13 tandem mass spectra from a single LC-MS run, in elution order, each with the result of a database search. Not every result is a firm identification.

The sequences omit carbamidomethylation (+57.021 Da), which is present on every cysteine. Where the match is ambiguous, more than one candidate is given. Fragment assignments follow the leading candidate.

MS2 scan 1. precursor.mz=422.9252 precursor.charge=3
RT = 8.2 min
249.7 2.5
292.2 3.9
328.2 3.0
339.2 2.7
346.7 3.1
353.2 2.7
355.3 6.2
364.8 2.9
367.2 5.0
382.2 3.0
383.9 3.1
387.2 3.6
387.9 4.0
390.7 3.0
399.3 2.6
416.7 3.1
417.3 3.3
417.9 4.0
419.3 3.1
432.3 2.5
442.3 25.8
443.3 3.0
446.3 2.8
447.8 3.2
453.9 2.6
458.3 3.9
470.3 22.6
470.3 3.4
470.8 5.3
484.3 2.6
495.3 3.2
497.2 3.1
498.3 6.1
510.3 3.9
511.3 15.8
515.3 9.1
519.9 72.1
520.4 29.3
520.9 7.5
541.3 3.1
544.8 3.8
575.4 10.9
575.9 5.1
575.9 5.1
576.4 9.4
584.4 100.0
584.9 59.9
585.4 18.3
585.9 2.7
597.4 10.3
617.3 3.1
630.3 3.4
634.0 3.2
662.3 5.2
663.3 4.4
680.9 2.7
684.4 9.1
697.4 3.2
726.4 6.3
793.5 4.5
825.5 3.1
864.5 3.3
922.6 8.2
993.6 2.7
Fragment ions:
b5²⁺ 292.2
y4 442.3
y4+i 443.3
y8²⁺ 470.3
b9²⁺ 511.3
y9²⁺ 519.9
y10-H2O²⁺ 575.4
y10²⁺ 584.4
y6 684.4
b6 697.4
b7 825.5
b8 922.6
Rank 1: VEVVRNKPVAR
Confidence in the match: very high

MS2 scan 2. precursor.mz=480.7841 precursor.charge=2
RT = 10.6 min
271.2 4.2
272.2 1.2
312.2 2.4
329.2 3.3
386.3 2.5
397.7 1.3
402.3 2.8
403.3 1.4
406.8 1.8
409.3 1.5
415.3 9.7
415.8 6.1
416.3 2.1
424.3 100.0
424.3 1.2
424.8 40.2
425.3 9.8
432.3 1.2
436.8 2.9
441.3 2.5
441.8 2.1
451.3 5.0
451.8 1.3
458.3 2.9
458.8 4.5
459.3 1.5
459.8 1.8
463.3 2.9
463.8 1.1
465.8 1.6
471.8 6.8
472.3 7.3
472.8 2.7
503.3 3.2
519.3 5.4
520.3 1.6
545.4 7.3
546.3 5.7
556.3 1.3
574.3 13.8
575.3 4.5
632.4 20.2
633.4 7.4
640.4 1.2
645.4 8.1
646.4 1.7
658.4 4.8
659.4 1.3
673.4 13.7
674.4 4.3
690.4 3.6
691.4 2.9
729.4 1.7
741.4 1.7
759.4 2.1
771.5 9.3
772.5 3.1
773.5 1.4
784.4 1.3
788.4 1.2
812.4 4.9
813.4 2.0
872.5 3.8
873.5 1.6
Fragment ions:
y2-NH3 271.2
b3-NH3 312.2
b3 329.2
b8²⁺ 415.3
b4 416.3
y4-NH3 441.3
y4 458.3
prec-H2O²⁺ 471.8
b5 503.3
y5 545.4
b6 574.3
b6+i 575.3
y6 632.4
y6+i 633.4
a7 645.4
b7 673.4
b7+i 674.4
y7-NH3 771.5
y7-NH3+i 772.5
b8-NH3 812.4
b8-NH3+i 813.4
y8-NH3 872.5
y8-NH3+i 873.5
Rank 1: ATRSSAVRL
Confidence in the match: very high

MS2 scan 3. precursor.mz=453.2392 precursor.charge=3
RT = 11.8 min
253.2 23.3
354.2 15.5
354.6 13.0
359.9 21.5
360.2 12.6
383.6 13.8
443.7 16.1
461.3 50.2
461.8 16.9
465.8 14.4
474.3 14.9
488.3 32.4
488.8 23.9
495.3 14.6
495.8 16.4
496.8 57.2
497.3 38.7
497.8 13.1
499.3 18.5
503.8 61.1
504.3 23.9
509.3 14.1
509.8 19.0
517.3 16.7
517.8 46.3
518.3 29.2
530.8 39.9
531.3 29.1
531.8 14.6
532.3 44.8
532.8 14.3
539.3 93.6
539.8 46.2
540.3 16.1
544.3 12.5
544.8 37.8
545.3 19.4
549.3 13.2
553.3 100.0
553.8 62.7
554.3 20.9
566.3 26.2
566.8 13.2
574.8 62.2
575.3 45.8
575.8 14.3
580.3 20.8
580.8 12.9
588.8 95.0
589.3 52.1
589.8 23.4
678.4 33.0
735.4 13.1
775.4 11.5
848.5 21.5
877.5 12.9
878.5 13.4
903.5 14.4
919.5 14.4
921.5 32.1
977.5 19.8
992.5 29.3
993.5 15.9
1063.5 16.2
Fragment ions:
y2 253.2
b7²⁺ 461.3
b8²⁺ 517.8
b4-H2O 531.3
b4 549.3
b9²⁺ 553.3
b10²⁺ 588.8
b5 678.4
b7-H2O 903.5
b7 921.5
Rank 1: KEKYEKDIAAY
Confidence in the match: high

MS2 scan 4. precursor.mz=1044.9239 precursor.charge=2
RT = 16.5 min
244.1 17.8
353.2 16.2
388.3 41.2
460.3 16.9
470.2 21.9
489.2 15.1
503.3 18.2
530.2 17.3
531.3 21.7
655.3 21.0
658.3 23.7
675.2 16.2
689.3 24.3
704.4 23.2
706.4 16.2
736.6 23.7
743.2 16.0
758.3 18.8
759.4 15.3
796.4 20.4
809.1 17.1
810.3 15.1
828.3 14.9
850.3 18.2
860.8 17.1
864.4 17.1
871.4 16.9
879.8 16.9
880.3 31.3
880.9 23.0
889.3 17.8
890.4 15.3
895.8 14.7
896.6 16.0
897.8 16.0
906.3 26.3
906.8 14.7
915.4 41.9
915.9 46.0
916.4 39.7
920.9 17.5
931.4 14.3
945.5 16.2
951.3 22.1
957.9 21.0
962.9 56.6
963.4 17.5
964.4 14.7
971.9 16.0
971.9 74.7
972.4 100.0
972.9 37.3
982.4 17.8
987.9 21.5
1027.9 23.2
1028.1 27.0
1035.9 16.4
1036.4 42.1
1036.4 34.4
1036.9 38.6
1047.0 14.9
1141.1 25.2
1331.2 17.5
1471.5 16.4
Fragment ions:
y4 388.3
y5 503.3
y7 689.3
b16²⁺ 880.3
b17²⁺ 915.4
b18²⁺ 972.4
prec-H2O²⁺ 1036.4
prec-NH3²⁺ 1036.9
b13 1471.5
Rank 1: SEEELEHSQDTDADDGALQ
Confidence in the match: low

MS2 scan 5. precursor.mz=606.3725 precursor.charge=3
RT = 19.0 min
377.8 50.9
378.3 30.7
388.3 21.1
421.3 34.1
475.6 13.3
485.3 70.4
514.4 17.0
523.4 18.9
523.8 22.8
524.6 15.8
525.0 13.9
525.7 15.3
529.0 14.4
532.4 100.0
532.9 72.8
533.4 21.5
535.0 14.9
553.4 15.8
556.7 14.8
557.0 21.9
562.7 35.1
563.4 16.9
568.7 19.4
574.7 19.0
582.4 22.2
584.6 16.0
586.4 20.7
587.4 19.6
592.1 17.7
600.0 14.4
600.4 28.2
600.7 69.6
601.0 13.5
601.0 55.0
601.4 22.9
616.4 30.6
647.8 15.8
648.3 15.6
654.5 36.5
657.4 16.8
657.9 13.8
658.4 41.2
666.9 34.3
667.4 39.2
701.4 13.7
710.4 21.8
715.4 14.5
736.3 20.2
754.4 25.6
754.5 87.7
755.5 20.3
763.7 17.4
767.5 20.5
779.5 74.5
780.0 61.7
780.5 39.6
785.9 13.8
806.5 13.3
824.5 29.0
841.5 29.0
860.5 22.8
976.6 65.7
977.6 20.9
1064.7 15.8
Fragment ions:
y7²⁺ 377.8
y3 388.3
y8²⁺ 421.3
y4 485.3
b10-H2O²⁺ 523.4
b10²⁺ 532.4
b5 553.4
b16³⁺ 562.7
y11²⁺ 582.4
y5 586.4
prec-H2O³⁺ 600.7
b12²⁺ 616.4
b6 654.5
y6 657.4
b13-H2O²⁺ 657.9
b13²⁺ 666.9
b14²⁺ 715.4
y7 754.5
y7+i 755.5
y14²⁺ 767.5
b15²⁺ 779.5
y8 841.5
b9 976.6
b9+i 977.6
Rank 1: VAIIRTPPKSPATPKQL
Confidence in the match: very high

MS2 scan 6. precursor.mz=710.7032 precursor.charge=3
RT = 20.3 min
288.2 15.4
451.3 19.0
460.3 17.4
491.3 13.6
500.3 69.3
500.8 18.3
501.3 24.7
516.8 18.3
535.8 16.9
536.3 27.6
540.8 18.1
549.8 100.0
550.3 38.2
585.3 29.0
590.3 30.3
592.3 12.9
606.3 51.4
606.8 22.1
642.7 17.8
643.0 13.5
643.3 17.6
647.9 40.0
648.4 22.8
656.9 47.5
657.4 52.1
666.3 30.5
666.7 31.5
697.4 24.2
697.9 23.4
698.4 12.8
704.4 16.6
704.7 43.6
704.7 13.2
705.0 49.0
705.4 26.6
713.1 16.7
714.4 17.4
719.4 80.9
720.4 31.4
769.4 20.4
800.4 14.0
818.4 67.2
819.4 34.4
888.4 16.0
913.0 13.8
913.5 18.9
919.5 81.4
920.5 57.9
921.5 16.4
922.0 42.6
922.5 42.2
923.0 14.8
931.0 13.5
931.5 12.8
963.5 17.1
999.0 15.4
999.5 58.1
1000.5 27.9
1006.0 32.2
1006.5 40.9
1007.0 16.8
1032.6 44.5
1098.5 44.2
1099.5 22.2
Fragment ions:
y3 288.2
y9²⁺ 460.3
b9²⁺ 500.3
y10²⁺ 516.8
b10-H2O²⁺ 540.8
b10²⁺ 549.8
y6 590.3
b11²⁺ 606.3
b12²⁺ 656.9
b13-H2O²⁺ 697.4
prec-H2O³⁺ 705.0
y7 719.4
y7+i 720.4
b7 769.4
y8-H2O 800.4
y8 818.4
y8+i 819.4
b17-H2O²⁺ 913.0
y9 919.5
y9+i 920.5
b17²⁺ 922.0
b9 999.5
b9+i 1000.5
b19²⁺ 1006.5
y10 1032.6
b10 1098.5
b10+i 1099.5
Rank 1: LGTREPDTEVITVEKSSPAT
Confidence in the match: high

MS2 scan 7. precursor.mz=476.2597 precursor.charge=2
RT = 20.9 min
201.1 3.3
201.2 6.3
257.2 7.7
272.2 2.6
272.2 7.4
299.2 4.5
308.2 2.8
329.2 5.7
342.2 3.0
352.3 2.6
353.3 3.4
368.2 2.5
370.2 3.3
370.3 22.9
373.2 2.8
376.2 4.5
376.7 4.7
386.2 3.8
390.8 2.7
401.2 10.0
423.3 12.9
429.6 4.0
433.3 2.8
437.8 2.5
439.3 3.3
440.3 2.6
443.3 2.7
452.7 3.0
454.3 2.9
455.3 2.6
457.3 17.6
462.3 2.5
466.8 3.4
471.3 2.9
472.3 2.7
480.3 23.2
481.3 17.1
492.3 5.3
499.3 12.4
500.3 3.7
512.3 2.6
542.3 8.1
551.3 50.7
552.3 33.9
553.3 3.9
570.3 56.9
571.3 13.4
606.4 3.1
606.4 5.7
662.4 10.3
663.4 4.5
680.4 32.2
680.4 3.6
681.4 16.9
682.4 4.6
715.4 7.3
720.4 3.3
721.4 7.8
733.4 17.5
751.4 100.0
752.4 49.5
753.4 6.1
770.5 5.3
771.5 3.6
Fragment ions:
b2 201.2
b3 272.2
a4 373.2
b4 401.2
y3 423.3
b5-H2O 454.3
b5 472.3
y4 480.3
y5 551.3
y6-H2O 662.4
y6 680.4
y7-H2O 733.4
y7 751.4
y7+i 752.4
b8 770.5
Rank 1: SLAEAGKLY
Confidence in the match: very high

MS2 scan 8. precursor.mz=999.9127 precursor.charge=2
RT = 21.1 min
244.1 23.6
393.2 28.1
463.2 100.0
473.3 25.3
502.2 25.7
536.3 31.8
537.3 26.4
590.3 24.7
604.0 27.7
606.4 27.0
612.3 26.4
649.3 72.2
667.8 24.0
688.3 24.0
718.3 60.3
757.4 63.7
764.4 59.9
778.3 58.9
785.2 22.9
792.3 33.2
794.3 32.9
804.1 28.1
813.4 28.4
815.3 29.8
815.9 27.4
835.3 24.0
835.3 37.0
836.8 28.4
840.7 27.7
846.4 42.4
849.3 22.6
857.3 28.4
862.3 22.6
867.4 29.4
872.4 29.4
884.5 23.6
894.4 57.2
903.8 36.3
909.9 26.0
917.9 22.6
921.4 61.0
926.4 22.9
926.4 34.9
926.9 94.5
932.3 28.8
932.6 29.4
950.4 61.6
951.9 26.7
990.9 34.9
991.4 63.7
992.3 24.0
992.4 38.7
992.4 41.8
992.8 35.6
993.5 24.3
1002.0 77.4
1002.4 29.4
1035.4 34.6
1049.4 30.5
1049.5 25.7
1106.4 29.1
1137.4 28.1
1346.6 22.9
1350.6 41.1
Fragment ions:
b2 244.1
y4 463.2
b4 536.3
y6 649.3
b6 764.4
y7 778.3
b17²⁺ 926.4
prec-H2O²⁺ 991.4
b9 1035.4
b12 1350.6
Rank 1: KDYEEVGVDSVEGEGEEE
Confidence in the match: high

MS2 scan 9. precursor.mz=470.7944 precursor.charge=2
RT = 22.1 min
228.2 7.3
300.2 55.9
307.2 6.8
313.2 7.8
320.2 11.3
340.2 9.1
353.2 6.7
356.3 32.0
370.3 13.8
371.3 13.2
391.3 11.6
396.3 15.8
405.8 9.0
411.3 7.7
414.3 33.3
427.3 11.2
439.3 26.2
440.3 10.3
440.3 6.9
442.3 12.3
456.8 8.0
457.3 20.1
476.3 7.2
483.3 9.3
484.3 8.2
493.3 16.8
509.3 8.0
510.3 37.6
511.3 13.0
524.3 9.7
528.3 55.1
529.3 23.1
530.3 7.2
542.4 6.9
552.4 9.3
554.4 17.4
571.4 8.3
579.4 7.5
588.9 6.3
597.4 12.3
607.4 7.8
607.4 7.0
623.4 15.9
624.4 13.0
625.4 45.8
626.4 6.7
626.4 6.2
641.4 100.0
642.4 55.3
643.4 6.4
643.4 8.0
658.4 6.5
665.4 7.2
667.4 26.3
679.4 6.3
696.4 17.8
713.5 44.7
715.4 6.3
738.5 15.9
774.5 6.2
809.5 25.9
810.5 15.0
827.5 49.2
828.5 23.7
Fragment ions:
b2 228.2
y3 300.2
y4-H2O 353.2
b3 356.3
y4 371.3
y8²⁺ 414.3
b4-H2O 439.3
b4 457.3
y5 484.3
a5 542.4
b5-H2O 552.4
b6-H2O 623.4
b6 641.4
b6+i 642.4
y7-NH3 696.4
y7 713.5
b7 738.5
b8 809.5
y8 827.5
y8+i 828.5
Rank 1: INKTIAPAL
Confidence in the match: very high

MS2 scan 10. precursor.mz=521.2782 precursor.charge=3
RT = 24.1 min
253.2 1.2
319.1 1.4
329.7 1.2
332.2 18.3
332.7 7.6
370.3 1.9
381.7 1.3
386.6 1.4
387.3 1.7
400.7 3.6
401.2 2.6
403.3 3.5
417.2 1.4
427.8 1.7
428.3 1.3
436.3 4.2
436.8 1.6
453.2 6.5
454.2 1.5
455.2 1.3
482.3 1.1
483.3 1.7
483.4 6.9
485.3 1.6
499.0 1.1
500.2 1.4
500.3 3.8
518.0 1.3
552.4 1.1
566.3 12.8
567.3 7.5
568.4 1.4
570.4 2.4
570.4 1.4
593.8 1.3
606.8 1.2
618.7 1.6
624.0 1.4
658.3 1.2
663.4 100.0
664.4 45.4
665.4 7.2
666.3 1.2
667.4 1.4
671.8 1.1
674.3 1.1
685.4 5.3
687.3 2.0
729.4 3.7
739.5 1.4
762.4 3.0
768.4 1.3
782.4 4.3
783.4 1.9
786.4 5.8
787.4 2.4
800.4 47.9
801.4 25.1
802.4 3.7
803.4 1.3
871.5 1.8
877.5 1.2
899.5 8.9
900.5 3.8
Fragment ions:
y5²⁺ 332.2
b8²⁺ 400.7
y3-NH3 436.3
y3 453.2
y3+i 454.2
b5 483.4
y4 566.3
b6 570.4
y5 663.4
y5+i 664.4
b7 685.4
y6 762.4
b8-H2O 782.4
b8-H2O+i 783.4
b8 800.4
b8+i 801.4
b9 899.5
b9+i 900.5
Rank 1: AGKILSDDVPIRDY
Confidence in the match: very high

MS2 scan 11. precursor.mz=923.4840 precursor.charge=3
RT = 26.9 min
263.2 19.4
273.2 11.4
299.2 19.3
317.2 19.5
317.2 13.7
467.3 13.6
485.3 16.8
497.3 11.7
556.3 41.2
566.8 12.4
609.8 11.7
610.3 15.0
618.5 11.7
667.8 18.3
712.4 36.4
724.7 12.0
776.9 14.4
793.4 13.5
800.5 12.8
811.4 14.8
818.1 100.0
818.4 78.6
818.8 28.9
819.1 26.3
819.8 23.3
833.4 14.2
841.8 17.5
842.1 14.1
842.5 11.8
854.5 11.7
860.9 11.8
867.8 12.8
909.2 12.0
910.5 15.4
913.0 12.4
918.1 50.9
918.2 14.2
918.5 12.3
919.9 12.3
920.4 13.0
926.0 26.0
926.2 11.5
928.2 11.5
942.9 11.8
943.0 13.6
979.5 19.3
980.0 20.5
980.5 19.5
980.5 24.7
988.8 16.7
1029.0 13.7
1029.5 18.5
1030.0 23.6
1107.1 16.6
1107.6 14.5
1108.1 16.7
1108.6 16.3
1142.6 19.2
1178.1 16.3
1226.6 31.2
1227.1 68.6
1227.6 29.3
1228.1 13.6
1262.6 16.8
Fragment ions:
y2 263.2
b4-H2O 299.2
b4 317.2
b6-H2O 467.3
b6 485.3
b7 556.3
b9 712.4
b10-H2O 793.4
b10 811.4
y24³⁺ 818.1
y25³⁺ 841.8
y18²⁺ 979.5
y19²⁺ 1029.0
y21²⁺ 1107.1
b23²⁺ 1108.6
y23²⁺ 1178.1
y24²⁺ 1226.6
Rank 1: SGTAPAAGVVPSRVKATPMPSRPSTTPF picked at isotope +1
Confidence in the match: moderate

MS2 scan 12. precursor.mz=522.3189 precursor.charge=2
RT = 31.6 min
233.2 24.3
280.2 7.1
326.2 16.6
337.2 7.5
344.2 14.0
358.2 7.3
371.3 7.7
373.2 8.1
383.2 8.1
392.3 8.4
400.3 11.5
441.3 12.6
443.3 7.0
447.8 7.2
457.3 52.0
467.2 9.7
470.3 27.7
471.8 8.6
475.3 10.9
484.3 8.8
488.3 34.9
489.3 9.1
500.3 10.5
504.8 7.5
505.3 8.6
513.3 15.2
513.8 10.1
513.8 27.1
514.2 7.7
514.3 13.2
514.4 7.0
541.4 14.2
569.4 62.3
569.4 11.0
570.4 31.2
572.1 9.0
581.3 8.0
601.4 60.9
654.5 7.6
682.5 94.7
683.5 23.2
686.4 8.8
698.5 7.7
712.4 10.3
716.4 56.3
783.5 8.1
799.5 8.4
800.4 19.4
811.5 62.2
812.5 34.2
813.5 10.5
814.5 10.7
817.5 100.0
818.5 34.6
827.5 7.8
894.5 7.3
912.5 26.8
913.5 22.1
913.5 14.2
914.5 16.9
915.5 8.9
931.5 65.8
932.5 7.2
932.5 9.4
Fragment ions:
y2 233.2
y3-H2O 344.2
b3 371.3
b4 470.3
y4 475.3
prec-H2O²⁺ 513.3
a5 541.4
b5 569.4
a6 654.5
b6 682.5
b6+i 683.5
a7 783.5
b7 811.5
b7+i 812.5
b8-H2O 894.5
b8 912.5
Rank 1: KEIVVLETL
Confidence in the match: very high

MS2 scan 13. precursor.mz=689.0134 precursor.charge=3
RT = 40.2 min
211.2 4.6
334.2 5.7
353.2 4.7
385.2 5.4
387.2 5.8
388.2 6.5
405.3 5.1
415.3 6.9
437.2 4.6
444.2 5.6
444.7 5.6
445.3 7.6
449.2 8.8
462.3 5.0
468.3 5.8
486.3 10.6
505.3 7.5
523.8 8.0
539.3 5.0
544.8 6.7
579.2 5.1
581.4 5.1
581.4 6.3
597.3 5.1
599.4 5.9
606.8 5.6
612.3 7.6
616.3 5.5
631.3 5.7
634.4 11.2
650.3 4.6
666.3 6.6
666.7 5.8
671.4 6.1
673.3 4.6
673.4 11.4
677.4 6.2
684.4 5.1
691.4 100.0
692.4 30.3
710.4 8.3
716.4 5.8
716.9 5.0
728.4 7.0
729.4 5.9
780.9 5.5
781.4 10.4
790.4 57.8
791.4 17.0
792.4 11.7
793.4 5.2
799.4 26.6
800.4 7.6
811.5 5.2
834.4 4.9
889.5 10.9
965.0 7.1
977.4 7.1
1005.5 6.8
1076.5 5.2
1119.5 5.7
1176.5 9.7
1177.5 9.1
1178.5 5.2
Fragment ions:
y4-NH3 387.2
y9²⁺ 445.3
y5 505.3
b6-H2O 581.4
b6 599.4
y6-H2O 616.3
y6 634.4
y7-H2O 673.4
y7 691.4
y7+i 692.4
b7-H2O 710.4
b14²⁺ 716.4
b7 728.4
b15²⁺ 780.9
y8 790.4
y8+i 791.4
b8 799.4
b8+i 800.4
y9 889.5
y11 1119.5
b11 1176.5
b11+i 1177.5
Rank 1: IATLEAEAFDDVVGETVGKT
Confidence in the match: high

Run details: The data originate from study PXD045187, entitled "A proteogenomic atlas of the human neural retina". The sample was prepared from Homo sapiens. Recorded for this sample: material: neural retina; clinical group: healthy (no visual impairment). Proteins were proteolysed with chymotrypsin. Spectrometer: timsTOF Pro 2. Fragment m/z values are accurate only to about 0.5.